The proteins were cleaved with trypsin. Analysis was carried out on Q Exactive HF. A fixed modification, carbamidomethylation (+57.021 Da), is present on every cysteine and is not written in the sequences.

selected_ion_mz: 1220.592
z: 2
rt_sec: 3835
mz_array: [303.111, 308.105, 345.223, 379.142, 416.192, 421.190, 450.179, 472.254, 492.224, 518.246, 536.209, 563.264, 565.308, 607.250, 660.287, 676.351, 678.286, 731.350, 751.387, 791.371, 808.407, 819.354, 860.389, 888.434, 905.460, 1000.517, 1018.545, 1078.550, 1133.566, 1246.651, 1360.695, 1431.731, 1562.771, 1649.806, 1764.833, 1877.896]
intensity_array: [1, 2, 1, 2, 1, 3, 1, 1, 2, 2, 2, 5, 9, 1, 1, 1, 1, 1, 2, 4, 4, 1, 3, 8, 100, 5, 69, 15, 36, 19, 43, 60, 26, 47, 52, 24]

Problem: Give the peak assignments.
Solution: y3 345.223, y5 565.308, y6 751.387, y7 808.407, y8 905.460, y9 1018.545, y10 1133.566, y11 1246.651, y12 1360.695, y13 1431.731, y14 1562.771, y15 1649.806, y16 1764.833, y17 1877.896, b4 416.192, b5 563.264, b6 676.351, b7 791.371, y8-NH3 888.434, b8-H2O 860.389, internal AAC 303.111, internal CF 308.105, internal ACF 379.142, internal CFL 421.190, internal AACF 450.179, internal ACFL 492.224

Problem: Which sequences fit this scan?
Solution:
* LAACFLDSMANLDLPGWGYGIR (99%)